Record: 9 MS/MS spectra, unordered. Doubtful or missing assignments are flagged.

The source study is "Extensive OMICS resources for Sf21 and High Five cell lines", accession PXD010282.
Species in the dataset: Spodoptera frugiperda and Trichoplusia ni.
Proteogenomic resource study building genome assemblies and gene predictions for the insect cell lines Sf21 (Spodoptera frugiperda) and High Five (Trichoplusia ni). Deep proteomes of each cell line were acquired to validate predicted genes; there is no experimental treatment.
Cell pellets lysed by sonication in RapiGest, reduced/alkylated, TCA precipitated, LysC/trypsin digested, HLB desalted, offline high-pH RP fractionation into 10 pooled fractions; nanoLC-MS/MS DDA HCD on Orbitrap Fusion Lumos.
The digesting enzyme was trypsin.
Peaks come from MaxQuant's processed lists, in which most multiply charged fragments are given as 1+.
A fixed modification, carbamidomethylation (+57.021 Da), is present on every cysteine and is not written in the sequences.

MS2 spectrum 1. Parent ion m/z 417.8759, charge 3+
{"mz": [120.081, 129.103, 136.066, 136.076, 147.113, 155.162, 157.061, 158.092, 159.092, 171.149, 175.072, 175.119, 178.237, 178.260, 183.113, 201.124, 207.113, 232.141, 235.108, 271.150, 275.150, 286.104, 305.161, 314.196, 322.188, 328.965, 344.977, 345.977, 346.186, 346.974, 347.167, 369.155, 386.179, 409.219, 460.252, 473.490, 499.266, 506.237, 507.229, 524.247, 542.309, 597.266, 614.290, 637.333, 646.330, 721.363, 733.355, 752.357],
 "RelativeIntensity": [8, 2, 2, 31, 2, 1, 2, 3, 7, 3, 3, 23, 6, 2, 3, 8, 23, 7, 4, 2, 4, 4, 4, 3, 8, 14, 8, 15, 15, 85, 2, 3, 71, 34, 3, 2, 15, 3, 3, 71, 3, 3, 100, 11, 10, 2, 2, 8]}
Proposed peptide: RNDLDIDSFR at M+1 (99%)
Peaks accounted for:
| m/z | ion |
|---|---|
| 175.119 | y1 |
| 322.188 | y2 |
| 409.219 | y3 |
| 524.247 | y4 |
| 637.333 | y5 |
| 752.357 | y6 |
| 271.150 | b2 |
| 386.179 | b3 |
| 499.266 | b4 |
| 614.290 | b5 |
| 158.092 | y1-NH3 |
| 305.161 | y2-NH3 |
| 506.237 | y4-H2O |
| 369.155 | b3-NH3 |
| 597.266 | b5-NH3 |
| 207.113 | SF-CO internal |
| 235.108 | SF internal |
| 120.081 | F immonium |

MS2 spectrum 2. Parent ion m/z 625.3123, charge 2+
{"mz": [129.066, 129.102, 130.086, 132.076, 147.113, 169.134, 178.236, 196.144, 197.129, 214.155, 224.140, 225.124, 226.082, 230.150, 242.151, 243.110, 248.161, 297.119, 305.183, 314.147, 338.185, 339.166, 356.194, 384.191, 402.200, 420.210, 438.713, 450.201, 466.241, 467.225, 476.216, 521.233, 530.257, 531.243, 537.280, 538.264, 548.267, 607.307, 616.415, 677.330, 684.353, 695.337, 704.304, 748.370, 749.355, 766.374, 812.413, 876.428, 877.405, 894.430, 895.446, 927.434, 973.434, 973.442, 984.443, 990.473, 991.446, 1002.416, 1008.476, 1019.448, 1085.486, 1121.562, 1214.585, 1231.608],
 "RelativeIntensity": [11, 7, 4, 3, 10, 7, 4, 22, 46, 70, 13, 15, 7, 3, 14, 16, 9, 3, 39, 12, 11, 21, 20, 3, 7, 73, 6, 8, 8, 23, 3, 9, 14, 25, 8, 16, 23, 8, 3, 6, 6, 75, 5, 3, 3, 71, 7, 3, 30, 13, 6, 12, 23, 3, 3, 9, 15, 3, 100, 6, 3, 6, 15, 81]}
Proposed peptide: QINQAFQN(+0.98)GTK (99%)
Peaks accounted for:
| m/z | ion |
|---|---|
| 147.113 | y1 |
| 248.161 | y2 |
| 305.183 | y3 |
| 420.210 | y4 |
| 548.267 | y5 |
| 695.337 | y6 |
| 766.374 | y7 |
| 894.430 | y8 |
| 1008.476 | y9 |
| 1121.562 | y10 |
| 242.151 | b2 |
| 356.194 | b3 |
| 129.102 | y1-H2O |
| 130.086 | y1-NH3 |
| 230.150 | y2-H2O |
| 402.200 | y4-H2O |
| 530.257 | y5-H2O |
| 531.243 | y5-NH3 |
| 677.330 | y6-H2O |
| 748.370 | y7-H2O |
| 749.355 | y7-NH3 |
| 876.428 | y8-H2O |
| 877.405 | y8-NH3 |
| 438.713 | y8-H2O^2+ |
| 990.473 | y9-H2O |
| 991.446 | y9-NH3 |
| 224.140 | b2-H2O |
| 225.124 | b2-NH3 |
| 338.185 | b3-H2O |
| 339.166 | b3-NH3 |
| 466.241 | b4-H2O |
| 467.225 | b4-NH3 |
| 537.280 | b5-H2O |
| 538.264 | b5-NH3 |
| 684.353 | b6-H2O |
| 812.413 | b7-H2O |
| 927.434 | b8-H2O |
| 214.155 | a2 |
| 243.110 | NQ internal |
| 314.147 | NQA internal |

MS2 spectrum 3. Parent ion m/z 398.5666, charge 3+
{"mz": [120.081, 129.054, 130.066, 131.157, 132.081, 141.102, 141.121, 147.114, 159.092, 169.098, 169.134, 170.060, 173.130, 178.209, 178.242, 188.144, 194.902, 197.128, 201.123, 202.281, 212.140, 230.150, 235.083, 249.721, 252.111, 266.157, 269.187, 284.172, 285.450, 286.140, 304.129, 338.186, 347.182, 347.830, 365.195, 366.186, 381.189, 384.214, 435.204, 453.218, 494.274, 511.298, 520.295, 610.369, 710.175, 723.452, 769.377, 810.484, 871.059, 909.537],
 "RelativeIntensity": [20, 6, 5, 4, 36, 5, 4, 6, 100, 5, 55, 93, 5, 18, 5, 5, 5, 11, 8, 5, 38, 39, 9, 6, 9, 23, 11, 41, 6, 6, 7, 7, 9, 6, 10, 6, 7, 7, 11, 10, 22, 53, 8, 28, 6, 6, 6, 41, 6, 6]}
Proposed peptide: WPVSLVLNHK at M+1 (99%)
Peaks accounted for:
| m/z | ion |
|---|---|
| 147.114 | y1 |
| 284.172 | y2 |
| 511.298 | y4 |
| 610.369 | y5 |
| 723.452 | y6 |
| 810.484 | y7 |
| 381.189 | y3-NH3 |
| 494.274 | y4-NH3 |
| 365.195 | b3-H2O |
| 159.092 | W immonium |

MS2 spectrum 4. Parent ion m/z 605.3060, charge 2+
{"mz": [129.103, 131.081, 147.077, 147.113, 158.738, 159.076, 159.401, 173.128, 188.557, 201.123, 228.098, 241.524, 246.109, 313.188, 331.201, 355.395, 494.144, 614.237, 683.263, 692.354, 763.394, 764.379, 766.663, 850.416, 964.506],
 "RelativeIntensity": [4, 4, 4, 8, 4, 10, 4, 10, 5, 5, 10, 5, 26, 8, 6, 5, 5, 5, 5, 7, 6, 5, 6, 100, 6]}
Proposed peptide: TGSISADTSEIK at M+1 (99%)
Peaks accounted for:
| m/z | ion |
|---|---|
| 147.113 | y1 |
| 850.416 | y8 |
| 159.076 | b2 |
| 246.109 | b3 |
| 129.103 | y1-H2O |
| 228.098 | b3-H2O |
| 131.081 | a2 |
| 173.128 | SI-CO internal |
| 201.123 | SI internal |

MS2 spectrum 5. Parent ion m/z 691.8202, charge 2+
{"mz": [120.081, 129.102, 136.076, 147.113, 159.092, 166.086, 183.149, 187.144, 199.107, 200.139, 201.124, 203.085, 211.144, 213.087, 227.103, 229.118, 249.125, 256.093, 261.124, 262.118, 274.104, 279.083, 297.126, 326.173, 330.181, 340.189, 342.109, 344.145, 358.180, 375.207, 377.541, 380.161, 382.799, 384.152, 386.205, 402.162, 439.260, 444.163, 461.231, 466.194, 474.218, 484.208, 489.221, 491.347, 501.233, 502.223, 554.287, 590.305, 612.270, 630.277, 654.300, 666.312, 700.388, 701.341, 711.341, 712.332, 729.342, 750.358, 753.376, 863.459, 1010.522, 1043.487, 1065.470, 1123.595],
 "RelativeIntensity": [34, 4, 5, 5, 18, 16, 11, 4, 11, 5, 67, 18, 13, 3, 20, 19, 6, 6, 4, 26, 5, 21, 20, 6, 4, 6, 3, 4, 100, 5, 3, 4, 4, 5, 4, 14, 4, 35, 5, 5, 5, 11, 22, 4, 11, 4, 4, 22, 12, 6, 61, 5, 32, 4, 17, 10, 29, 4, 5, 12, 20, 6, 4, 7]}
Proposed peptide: DIDGTQVPIM(+15.99)MF (95%)
Peaks accounted for:
| m/z | ion |
|---|---|
| 166.086 | y1 |
| 297.126 | y2 |
| 444.163 | y3 |
| 654.300 | y5 |
| 753.376 | y6 |
| 229.118 | b2 |
| 344.145 | b3 |
| 502.223 | b5 |
| 630.277 | b6 |
| 729.342 | b7 |
| 590.305 | y5-CH4SO |
| 484.208 | b5-H2O |
| 612.270 | b6-H2O |
| 711.341 | b7-H2O |
| 201.124 | a2 |
| 474.218 | a5 |
| 256.093 | DGT-H2O internal |
| 274.104 | DGT internal |
| 358.180 | PIM(+15.99) internal |
| 386.205 | GTQV internal |
| 402.162 | DGTQ internal |
| 489.221 | PIM(+15.99)M internal |
| 120.081 | F immonium |

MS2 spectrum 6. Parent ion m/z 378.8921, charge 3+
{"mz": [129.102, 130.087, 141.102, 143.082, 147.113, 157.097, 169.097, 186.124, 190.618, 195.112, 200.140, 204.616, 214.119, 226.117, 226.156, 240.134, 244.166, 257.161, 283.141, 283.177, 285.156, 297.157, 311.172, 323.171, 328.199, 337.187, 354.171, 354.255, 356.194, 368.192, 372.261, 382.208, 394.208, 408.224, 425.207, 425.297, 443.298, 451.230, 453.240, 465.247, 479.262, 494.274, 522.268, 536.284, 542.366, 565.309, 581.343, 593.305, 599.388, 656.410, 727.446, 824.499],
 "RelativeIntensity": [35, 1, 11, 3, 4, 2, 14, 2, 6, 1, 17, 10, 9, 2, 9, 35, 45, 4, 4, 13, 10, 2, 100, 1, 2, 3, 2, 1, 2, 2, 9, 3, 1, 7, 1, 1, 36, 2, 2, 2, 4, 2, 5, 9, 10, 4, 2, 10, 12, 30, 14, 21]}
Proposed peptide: PAAAPAGGVAKPK (99%)
Peaks accounted for:
| m/z | ion |
|---|---|
| 147.113 | y1 |
| 244.166 | y2 |
| 372.261 | y3 |
| 443.298 | y4 |
| 542.366 | y5 |
| 599.388 | y6 |
| 656.410 | y7 |
| 727.446 | y8 |
| 824.499 | y9 |
| 169.097 | b2 |
| 240.134 | b3 |
| 311.172 | b4 |
| 408.224 | b5 |
| 479.262 | b6 |
| 536.284 | b7 |
| 593.305 | b8 |
| 129.102 | y1-H2O |
| 130.087 | y1-NH3 |
| 226.156 | y2-H2O |
| 141.102 | a2 |
| 283.177 | a4 |
| 565.309 | a8 |
| 143.082 | AA internal |
| 157.097 | GV internal |
| 200.140 | AK internal |
| 214.119 | AAA internal |
| 226.117 | PAG internal |
| 283.141 | PAGG internal |
| 285.156 | AGGV internal |
| 297.157 | APAG internal |
| 382.208 | PAGGV internal |

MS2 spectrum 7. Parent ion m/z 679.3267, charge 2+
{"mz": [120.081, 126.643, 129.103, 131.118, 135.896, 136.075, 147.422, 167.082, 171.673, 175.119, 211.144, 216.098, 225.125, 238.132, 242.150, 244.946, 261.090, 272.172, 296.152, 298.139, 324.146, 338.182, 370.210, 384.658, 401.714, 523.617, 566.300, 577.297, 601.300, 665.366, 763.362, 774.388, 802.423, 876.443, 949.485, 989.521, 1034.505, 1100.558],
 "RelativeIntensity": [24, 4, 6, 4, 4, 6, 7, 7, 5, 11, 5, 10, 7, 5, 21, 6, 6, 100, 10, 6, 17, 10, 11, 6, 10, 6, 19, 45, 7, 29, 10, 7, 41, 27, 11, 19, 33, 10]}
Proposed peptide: EMFFHVVEYR at M+1 (99%)
Peaks accounted for:
| m/z | ion |
|---|---|
| 175.119 | y1 |
| 338.182 | y2 |
| 566.300 | y4 |
| 665.366 | y5 |
| 802.423 | y6 |
| 401.714 | y6^2+ |
| 949.485 | y7 |
| 261.090 | b2 |
| 120.081 | F immonium |
| 136.075 | Y immonium |

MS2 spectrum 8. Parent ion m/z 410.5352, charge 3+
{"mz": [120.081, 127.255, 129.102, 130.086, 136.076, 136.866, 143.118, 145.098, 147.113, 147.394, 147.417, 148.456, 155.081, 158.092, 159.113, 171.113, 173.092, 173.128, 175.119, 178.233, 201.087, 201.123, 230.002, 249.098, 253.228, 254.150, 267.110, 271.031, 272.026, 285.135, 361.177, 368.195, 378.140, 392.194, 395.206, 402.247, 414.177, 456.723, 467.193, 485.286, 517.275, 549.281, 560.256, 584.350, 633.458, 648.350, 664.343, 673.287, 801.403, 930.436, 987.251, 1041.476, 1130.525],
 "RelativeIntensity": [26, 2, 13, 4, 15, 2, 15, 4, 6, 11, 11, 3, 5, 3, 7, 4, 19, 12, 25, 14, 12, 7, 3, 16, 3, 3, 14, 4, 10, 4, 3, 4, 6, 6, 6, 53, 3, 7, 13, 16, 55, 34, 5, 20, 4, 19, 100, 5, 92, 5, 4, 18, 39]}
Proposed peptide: VAEEHFN(+0.98)NLR (99%)
Peaks accounted for:
| m/z | ion |
|---|---|
| 175.119 | y1 |
| 402.247 | y3 |
| 517.275 | y4 |
| 664.343 | y5 |
| 801.403 | y6 |
| 930.436 | y7 |
| 1130.525 | y9 |
| 171.113 | b2 |
| 158.092 | y1-NH3 |
| 456.723 | y7-H2O^2+ |
| 1041.476 | y8-H2O |
| 143.118 | a2 |
| 173.092 | AE-CO internal |
| 201.087 | AE internal |
| 249.098 | EH-H2O internal |
| 267.110 | EH internal |
| 285.135 | HF internal |
| 414.177 | EHF internal |
| 120.081 | F immonium |

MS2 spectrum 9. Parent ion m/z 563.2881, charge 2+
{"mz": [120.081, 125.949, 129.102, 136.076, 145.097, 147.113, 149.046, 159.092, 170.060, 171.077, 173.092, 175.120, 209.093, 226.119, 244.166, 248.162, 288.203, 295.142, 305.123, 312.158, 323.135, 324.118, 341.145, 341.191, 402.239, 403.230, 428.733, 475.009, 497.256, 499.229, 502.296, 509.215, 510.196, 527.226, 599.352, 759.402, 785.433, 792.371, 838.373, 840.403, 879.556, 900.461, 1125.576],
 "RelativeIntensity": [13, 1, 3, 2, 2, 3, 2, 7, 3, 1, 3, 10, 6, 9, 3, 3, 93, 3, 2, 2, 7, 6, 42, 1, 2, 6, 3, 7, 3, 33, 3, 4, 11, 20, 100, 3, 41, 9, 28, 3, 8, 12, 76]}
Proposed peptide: KN(-17.03)DWPVDIR (75%) or something unlisted (25%)
Peaks accounted for:
| m/z | ion |
|---|---|
| 175.120 | y1 |
| 288.203 | y2 |
| 403.230 | y3 |
| 502.296 | y4 |
| 599.352 | y5 |
| 785.433 | y6 |
| 900.461 | y7 |
| 226.119 | b2 |
| 341.145 | b3 |
| 527.226 | b4 |
| 838.373 | b7 |
| 209.093 | b2-NH3 |
| 323.135 | b3-H2O |
| 324.118 | b3-NH3 |
| 509.215 | b4-H2O |
| 510.196 | b4-NH3 |
| 499.229 | a4 |
| 1125.576 | prec |
| 312.158 | PVD internal |
| 159.092 | W immonium |